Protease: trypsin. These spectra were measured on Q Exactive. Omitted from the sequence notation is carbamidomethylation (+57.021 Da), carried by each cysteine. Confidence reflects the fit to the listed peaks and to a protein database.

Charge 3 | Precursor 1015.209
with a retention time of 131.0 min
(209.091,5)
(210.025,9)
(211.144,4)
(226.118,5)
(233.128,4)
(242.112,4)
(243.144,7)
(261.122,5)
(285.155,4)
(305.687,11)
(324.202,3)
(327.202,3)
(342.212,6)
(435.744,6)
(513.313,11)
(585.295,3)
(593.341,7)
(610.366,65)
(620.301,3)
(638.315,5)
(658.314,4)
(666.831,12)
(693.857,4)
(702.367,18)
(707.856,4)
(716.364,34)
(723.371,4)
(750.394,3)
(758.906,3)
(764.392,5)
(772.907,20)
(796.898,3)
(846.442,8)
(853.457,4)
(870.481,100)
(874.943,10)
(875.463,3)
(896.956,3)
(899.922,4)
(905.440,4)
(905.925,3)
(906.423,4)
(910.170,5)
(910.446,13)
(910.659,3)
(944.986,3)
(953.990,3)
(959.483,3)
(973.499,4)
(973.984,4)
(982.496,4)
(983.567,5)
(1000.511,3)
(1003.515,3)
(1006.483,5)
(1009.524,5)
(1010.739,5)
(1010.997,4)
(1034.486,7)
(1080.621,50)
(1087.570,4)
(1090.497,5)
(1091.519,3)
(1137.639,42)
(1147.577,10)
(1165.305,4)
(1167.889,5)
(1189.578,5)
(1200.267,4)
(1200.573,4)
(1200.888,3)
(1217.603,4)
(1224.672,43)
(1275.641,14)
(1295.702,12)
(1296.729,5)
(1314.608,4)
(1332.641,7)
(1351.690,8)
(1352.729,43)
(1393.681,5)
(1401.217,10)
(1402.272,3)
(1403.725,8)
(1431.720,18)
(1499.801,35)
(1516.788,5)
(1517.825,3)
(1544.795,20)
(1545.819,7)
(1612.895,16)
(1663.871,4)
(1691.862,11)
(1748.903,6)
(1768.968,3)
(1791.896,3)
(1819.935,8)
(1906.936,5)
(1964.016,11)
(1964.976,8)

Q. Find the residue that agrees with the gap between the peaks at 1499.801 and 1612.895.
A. A residue mass of 113.084, that of leucine or isoleucine (L/I), matches the observed gap of 113.094.

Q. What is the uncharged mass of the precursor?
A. (m/z − 1.00728) × 3 = 3042.605 Da.

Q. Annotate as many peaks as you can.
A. {"y4": 513.313, "y5": 610.366, "y5^2": 305.687, "y7": 870.481, "y7^2": 435.744, "y8": 983.567, "y9": 1080.621, "y10": 1137.639, "y11": 1224.672, "y12": 1295.702, "y13": 1352.729, "y14": 1499.801, "y14^2": 750.394, "y15": 1612.895, "y17": 1768.968, "y24^2": 1351.690, "y25^2": 1401.217, "b2": 243.144, "b3": 342.212, "b5": 620.301, "b7": 905.440, "b8": 1034.486, "b9": 1147.577, "b10": 1275.641, "b10^2": 638.315, "b11": 1332.641, "b11^2": 666.831, "b12": 1431.720, "b12^2": 716.364, "b13": 1544.795, "b13^2": 772.907, "b14": 1691.862, "b14^2": 846.442, "b15": 1748.903, "b15^2": 874.943, "b16": 1819.935, "b17": 1906.936, "b17^2": 953.990, "b18": 1964.016, "b18^2": 982.496, "b20^2": 1087.570, "b22^2": 1217.603, "y5-NH3": 593.341, "y7-NH3": 853.457, "b2-NH3": 226.118, "b3-H2O": 324.202, "b11-NH3^2": 658.314, "b12-NH3^2": 707.856, "b13-NH3^2": 764.392, "b17-H2O^2": 944.986, "b18-H2O^2": 973.499, "b18-NH3^2": 973.984, "a12": 1403.725, "a14": 1663.871, "precursor-NH3^3": 1009.524, "internal PL": 211.144, "internal PY-CO": 233.128, "internal SGP": 242.112, "internal PY": 261.122, "internal QGV": 285.155}

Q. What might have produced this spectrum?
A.
  NKVYDREELQGVLFGASGPLPYPPLQR (prob. 0.99)

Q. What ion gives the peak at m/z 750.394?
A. The ion observed at m/z 750.394 is y14^2. It represents the last 14 residues (FGASGPLPYPPLQR), charge 2+.

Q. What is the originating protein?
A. Uncharacterized protein (C4B63_21g41, A0A2V2VGP1, Trypanosoma cruzi), residues 148 to 174 (shared; other genes: 1).

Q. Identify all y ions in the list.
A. y4, y5, y7, y8, y9, y10, y11, y12, y13, y14, y15, y17, y24 and y25.